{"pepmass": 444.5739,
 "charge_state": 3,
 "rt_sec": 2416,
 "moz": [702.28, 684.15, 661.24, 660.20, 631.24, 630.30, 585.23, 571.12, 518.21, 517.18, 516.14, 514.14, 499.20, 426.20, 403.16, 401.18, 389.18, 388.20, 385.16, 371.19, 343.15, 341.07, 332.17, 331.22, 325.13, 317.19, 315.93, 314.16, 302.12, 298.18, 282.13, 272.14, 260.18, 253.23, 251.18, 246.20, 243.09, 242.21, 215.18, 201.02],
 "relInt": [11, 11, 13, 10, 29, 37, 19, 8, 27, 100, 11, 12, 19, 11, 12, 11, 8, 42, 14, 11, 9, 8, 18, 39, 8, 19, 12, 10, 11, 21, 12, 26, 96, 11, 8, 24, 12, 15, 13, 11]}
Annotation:
y2 246.20
y3 317.19
y4 388.20
y5 517.18
y6 630.30
b4 401.18
b5 516.14
b7 702.28
y4-NH3 371.19
b3-H2O 282.13
a3 272.14
y6(2+) or b6(2+) 315.93
y4+i 389.18
y5+i 518.21
Match: VSITDDAIEAAVK
How sure: very high, 99%
Calculated monoisotopic mass: 1330.6980 Da
Mass error: +1.4 ppm
Cleavages seen: 7 of 12
Protein: Negative regulator of genetic competence ClpC/MecB (clpC, P37571)
Stretches of unproven order: V1-T4, D6-A7, V12-K13

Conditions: The biological material was derived from Bacillus subtilis subsp. subtilis NCIB 3610 = ATCC 6051 = DSM 10. Digestion: trypsin. Peptide fragmentation: HCD. Fragment m/z values are accurate only to about 0.5.